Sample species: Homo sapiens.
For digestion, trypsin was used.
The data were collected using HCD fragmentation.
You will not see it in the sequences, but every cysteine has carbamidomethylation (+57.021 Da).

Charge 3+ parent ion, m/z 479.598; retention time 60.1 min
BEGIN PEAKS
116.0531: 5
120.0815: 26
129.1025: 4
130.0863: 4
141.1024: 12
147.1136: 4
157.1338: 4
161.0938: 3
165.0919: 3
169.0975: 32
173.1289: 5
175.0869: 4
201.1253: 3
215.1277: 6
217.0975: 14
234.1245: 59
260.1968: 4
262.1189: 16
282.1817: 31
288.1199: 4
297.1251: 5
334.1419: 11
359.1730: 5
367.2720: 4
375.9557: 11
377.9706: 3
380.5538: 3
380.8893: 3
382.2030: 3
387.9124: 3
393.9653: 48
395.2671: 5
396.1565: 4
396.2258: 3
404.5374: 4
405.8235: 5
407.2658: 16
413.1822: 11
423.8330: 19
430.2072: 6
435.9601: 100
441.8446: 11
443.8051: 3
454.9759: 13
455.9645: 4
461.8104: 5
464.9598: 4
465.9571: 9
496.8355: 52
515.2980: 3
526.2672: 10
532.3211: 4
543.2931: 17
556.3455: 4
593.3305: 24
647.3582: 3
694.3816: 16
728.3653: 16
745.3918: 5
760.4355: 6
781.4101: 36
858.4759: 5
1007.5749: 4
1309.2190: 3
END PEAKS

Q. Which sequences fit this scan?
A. NFPALLSTGEFLK - 99%

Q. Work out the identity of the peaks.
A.
mz,ion
120.08,immonium F
129.10,y1-H2O
130.09,y1-NH3
147.11,y1
234.12,a2
260.20,y2
262.12,b2
282.18,PAL internal
288.12,TGE internal
334.14,GEF internal
359.17,b3
382.20,y7-H2O++
395.27,PALL internal
407.27,y3
413.18,b4-NH3
430.21,b4
515.30,a5
526.27,b5-NH3
543.29,b5
593.33,y5
694.38,y6
781.41,y7
1007.57,y9

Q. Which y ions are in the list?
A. y1, y2, y3, y5, y6, y7 and y9.

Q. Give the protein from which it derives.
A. Kelch-like protein 9 (KLHL9, Q9P2J3), residues 180 to 192; it is shared, with other genes numbering 1.

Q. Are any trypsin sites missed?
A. None.